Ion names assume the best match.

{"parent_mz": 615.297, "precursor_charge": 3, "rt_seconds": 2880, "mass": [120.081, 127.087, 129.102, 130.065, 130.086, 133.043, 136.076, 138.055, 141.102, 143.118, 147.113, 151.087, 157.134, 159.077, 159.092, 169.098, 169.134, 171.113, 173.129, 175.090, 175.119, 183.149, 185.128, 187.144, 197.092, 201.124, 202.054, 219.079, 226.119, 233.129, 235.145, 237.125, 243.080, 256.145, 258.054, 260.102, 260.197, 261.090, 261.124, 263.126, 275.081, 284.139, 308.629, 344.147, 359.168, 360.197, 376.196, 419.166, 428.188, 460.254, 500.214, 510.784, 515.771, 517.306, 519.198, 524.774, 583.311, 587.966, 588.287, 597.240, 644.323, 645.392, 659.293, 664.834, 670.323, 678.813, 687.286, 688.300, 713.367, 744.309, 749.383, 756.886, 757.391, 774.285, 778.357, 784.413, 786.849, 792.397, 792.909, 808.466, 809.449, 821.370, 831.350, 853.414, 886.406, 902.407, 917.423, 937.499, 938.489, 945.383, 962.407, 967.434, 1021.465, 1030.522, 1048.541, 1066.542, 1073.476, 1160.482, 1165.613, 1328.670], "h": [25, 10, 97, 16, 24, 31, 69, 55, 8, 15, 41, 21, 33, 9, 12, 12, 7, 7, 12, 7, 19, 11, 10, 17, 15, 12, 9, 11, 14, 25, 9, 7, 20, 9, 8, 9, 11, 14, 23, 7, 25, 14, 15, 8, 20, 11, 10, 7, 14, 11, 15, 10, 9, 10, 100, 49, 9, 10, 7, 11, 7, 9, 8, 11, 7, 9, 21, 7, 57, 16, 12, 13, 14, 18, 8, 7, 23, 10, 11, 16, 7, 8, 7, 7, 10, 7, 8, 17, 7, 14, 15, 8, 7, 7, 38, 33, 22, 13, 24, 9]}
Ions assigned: y1 +K (147.11); y2 +L (260.20); y4 +EQ (517.31); y5 +K (645.39); y6 +Y (808.47); y7 +E (937.50); y8 +E (1066.54); y9 +V (1165.61); y9++ (583.31); y10 +Y (1328.67); y10++ (664.83); y11++ +P (713.37); y12++ +S (756.89); y13++ +A (792.40); b2 +[+42.0106]-AM[+15.9949] (261.09); b4 +AS (419.17); b7 +PYV (778.36); y1-H2O (129.10); y1-NH3 (130.09); y7-H2O++ (460.25); y8-H2O (1048.54); y8-H2O++ (524.77); b2-CH4SO (197.09); b2-H2O (243.08); Y immonium (136.08); y12++ M+1 (757.39)
Peptide call: [+42.0106]-AM[+15.9949]ASPYVEEYKEQLK (0.85) or another sequence or form (0.15)
Calculated mass: 1842.8710 Da
Explained intensity: 38%
Cleavages seen: 12 of 14
Precursor neutral mass: 1842.869 Da
Order not fixed by the main ion series: A1-M2, E12-Q13

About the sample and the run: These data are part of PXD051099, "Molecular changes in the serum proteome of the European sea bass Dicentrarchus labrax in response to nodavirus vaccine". Species sampled: Dicentrarchus labrax. The sample: material: blood serum. Enzyme used for proteolysis: trypsin. Mass spectrometer: Orbitrap Exploris 480.